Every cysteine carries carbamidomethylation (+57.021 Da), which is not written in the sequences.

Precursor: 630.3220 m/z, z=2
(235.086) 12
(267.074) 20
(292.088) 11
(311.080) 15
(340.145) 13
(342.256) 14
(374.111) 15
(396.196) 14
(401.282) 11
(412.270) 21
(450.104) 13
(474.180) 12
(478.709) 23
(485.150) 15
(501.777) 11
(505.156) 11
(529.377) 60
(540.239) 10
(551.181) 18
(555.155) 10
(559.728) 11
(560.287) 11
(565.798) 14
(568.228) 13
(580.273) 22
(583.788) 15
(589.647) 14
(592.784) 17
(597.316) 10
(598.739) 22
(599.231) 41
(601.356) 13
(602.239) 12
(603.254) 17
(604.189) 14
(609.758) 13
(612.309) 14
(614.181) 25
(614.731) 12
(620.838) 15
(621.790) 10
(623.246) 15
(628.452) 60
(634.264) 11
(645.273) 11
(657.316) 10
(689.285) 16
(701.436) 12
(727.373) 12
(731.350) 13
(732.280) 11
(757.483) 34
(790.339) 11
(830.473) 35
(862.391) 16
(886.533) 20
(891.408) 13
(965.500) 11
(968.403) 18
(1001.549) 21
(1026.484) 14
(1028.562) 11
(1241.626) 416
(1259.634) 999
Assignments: 401.282: y3 +IIR, 529.377: y4 +K, 757.483: y6 +EV, 886.533: y7 +E, 1001.549: y8 +D, 565.798: y9²⁺ +E, 374.111: b3 +EED, 485.150: b4-H2O, 614.181: b5-H2O, 1259.634: parent
Putative IDs:
* EEDEEVKIIR, fairly high, 90%
Calculated mass: 1258.6405 Da
Intensity explained: 49%
Bonds covered: 6 of 9
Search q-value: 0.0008
Neutral mass: 1258.629 Da
Cleavage: one end was not made by the enzyme

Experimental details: Proteolysis was carried out with trypsin.